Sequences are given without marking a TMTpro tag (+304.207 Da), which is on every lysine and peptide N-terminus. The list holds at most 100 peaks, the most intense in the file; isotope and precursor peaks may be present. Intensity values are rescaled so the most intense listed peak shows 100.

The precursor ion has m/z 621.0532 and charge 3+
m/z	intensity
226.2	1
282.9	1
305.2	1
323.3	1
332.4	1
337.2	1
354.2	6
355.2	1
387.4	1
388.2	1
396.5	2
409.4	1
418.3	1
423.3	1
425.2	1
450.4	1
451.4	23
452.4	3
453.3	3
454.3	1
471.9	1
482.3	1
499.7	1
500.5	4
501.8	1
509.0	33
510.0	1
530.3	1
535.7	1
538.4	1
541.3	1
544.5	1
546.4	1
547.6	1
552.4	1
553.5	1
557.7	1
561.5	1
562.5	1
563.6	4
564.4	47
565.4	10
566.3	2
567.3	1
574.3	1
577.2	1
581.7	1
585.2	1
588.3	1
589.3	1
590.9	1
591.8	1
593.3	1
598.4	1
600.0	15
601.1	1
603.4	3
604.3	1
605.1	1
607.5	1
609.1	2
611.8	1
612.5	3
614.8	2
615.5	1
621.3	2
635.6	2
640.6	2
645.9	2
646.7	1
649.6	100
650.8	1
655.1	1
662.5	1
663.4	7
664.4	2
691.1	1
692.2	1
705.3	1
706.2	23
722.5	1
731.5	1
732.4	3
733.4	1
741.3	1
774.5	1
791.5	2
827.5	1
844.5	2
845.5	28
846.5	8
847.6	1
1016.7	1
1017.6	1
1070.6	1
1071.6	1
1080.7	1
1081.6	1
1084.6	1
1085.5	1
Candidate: IEGQLPQQVIK (0.99)
Monoisotopic mass: 1860.1330 Da
Error: +2.6 ppm
Matched intensity: 75%
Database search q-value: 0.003
Source protein: Splicing factor SRp54 (Srp54, O61646)
Position in protein: 123-133
Measured neutral mass: 1860.138 Da
Order taken from the database: I1-Q4, P6-Q8
Labelled peaks:
451.4: y1
564.4: y2
663.4: y3
509.0: y6^2
732.4: b4
845.5: b5
600.0: b8^2
649.6: b9^2
706.2: b10^2
452.4: y1 M+1
664.4: y3 M+1
733.4: b4 M+1
846.5: b5 M+1

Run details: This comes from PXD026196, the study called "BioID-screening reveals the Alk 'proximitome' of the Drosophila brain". Species of origin: Drosophila melanogaster. The study maps proteins in proximity to the receptor tyrosine kinase Alk in the Drosophila larval brain by in vivo proximity labelling with BirA*, TurboID and miniTurbo fused to endogenous Alk via CRISPR/Cas9 knock-in. Biotinylated proteins were enriched on streptavidin and quantified by multiplexed TMTpro LC-MS/MS against control brains. Sample details: material: larval brain; extract: streptavidin pull-down of biotinylated proteins. Proteolysis was carried out with trypsin. The measurements used Orbitrap Fusion Lumos as the mass spectrometer and CID for fragmentation. Fragment m/z values are accurate only to about 0.5.